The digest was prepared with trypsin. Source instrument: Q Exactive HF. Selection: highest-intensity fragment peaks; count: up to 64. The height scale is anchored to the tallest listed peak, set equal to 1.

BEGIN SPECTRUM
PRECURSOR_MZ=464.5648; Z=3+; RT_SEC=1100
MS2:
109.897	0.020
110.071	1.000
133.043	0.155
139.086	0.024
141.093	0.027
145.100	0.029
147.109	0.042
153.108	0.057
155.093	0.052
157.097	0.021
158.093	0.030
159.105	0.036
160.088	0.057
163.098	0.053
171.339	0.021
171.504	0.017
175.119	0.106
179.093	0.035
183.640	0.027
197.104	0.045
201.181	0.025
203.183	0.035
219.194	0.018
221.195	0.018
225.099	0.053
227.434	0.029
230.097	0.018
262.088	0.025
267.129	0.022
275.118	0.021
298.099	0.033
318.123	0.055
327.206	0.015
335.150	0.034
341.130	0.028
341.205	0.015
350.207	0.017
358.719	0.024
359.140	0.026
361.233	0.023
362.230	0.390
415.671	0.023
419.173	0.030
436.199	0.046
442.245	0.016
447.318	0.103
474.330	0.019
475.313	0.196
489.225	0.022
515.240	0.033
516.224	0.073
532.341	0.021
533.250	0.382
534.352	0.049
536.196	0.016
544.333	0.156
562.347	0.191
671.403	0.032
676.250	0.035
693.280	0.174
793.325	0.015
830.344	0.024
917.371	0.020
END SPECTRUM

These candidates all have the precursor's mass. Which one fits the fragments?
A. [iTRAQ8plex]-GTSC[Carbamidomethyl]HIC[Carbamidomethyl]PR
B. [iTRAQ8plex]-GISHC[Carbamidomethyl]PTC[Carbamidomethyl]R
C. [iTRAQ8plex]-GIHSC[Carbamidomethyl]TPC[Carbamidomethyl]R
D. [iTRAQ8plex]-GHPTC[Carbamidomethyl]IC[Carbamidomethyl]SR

Best fit: B

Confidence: 0.99
Matched peaks: immonium H at 110.071, immonium C(cam) at 133.043, y1-NH3 at 158.093, y1 at 175.119, int SH-CO at 197.104, int SH at 225.099, int TC[Carbamidomethyl] at 262.088, y4²⁺ at 267.129, int HC[Carbamidomethyl] at 298.099, y2-NH3 at 318.123, y2 at 335.150, int C[Carbamidomethyl]PT-H2O at 341.130, b4-H2O²⁺ at 341.205, b4²⁺ at 350.207, int C[Carbamidomethyl]PT at 359.140, b1 at 362.230, y6²⁺ at 415.671, y3-NH3 at 419.173, y3 at 436.199, a2 at 447.318, b2 at 475.313, y4-H2O at 515.240, y4-NH3 at 516.224, y4 at 533.250, a3 at 534.352, b3-H2O at 544.333, b3 at 562.347, y5-NH3 at 676.250, y5 at 693.280, y6 at 830.344, y7 at 917.371